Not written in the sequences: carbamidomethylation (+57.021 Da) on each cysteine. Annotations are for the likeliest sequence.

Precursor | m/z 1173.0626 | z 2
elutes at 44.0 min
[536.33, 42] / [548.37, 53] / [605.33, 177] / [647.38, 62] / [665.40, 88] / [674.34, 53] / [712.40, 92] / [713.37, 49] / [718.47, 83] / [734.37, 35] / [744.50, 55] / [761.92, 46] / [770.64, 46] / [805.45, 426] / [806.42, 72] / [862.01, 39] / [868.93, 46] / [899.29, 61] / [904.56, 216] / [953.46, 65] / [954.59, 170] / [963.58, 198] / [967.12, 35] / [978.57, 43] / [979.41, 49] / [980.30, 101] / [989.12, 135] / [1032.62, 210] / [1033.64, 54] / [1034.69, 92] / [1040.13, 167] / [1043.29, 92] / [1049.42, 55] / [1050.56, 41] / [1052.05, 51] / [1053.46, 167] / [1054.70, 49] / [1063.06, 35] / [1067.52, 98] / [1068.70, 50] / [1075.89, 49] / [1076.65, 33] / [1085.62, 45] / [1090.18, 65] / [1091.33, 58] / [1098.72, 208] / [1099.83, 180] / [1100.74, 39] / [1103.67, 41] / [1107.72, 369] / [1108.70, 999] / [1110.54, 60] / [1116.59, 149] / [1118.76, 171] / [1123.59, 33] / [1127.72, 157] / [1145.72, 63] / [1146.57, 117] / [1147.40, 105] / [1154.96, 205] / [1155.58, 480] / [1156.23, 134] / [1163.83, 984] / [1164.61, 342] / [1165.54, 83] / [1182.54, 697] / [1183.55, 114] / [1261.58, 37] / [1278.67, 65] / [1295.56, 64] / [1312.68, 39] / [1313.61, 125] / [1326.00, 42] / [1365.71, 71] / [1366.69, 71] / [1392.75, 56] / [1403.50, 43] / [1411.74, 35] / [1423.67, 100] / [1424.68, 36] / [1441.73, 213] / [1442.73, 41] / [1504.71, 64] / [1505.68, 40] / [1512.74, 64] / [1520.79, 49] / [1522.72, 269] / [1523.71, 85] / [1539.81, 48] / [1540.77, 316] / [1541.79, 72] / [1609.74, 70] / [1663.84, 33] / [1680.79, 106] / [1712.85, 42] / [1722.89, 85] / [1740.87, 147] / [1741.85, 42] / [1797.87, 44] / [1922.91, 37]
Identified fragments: 548.37 -> y4 | 605.33 -> y5 +G | 718.47 -> y6 +L | 805.45 -> y7 +S | 904.56 -> y8 +V | 1032.62 -> y9 +K | 1278.67 -> y11 +DM | 1392.75 -> y12 +N | 1520.79 -> y14 +GA | 1680.79 -> y15 +C | 1922.91 -> y17 +LE | 1040.13 -> y18^2 +R | 1108.70 -> y19^2 +H | 536.33 -> b4 | 665.40 -> b5 +E | 953.46 -> b8 +CGA | 1067.52 -> b9 +N | 1182.54 -> b10 +D | 1313.61 -> b11 +M | 1441.73 -> b12 +K | 1540.77 -> b13 +V | 1740.87 -> b15 +SL | 1797.87 -> b16 +G | 963.58 -> b17^2 +K | 1107.72 -> b19^2 +CQ | 1145.72 -> y10-H2O | 1146.57 -> y10-NH3 | 1261.58 -> y11-NH3 | 1663.84 -> y15-NH3 | 647.38 -> b5-H2O | 1049.42 -> b9-H2O | 1295.56 -> b11-H2O | 1423.67 -> b12-H2O | 1522.72 -> b13-H2O | 1609.74 -> b14-H2O | 1722.89 -> b15-H2O | 1512.74 -> a13 | 1712.85 -> a15 | 806.42 -> y7 iso1 | 1033.64 -> y9 iso1 | 1068.70 -> b9 iso1 | 1147.40 -> y10-NH3 iso1 | 1183.55 -> b10 iso1 | 1442.73 -> b12 iso1 | 1541.79 -> b13 iso1 | 1741.85 -> b15 iso1
First choice: EHRLECGANDMKVSLGKCQL
Reliability: 99%
Next best: -
Formula: C95H161N31O32S3; Calculated monoisotopic mass: 2344.1086 Da; Precursor mass error: +0.9 ppm; Share of listed intensity explained: 54%; Taxon: Homo sapiens

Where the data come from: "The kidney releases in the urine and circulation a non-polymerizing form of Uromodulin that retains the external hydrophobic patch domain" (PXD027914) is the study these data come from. The biological material was derived from Homo sapiens. Enzyme: chymotrypsin. The spectra were recorded with CID fragmentation. The fragment scans are low resolution (about ±0.5 m/z).